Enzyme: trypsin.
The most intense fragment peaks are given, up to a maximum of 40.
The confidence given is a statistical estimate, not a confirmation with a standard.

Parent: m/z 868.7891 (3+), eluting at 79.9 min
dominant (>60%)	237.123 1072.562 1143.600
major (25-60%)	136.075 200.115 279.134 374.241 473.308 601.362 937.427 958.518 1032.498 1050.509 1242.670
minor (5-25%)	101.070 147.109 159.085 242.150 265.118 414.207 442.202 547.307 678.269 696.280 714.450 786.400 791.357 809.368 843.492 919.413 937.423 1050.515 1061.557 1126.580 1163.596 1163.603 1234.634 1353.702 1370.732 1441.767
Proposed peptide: TYTSDQLQLLAQVANDELQVNIK [0.99]
Molecular formula: C113H186N30O40; Calculated mass: 2603.3443 Da; Error: +0.5 ppm; Explained intensity: 78%; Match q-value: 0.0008; Peptide ends: one end was not made by the enzyme; Stretches of unproven order: T1-Y2, T3-Q6, N21-K23
Peak annotations: 101.070 (imm Q), 136.075 (imm Y), 237.123 (a2+), 242.150 (internal QL), 265.118 (b2+), 374.241 (y3+), 473.308 (y4+), 601.362 (y5+), 678.269 (b6-H2O+), 696.280 (b6+), 714.450 (y6+), 791.357 (b7-H2O+), 809.368 (b7+), 843.492 (y7+), 919.413 (b8-H2O+), 937.427 (b8+), 958.518 (y8+), 1032.498 (b9-H2O+), 1050.509 (b9+), 1072.562 (y9+), 1126.580 (y10-NH3+), 1143.600 (y10+), 1163.596 (b10+), 1234.634 (b11+), 1242.670 (y11+), 1353.702 (y12-NH3+), 1370.732 (y12+), 1441.767 (y13+)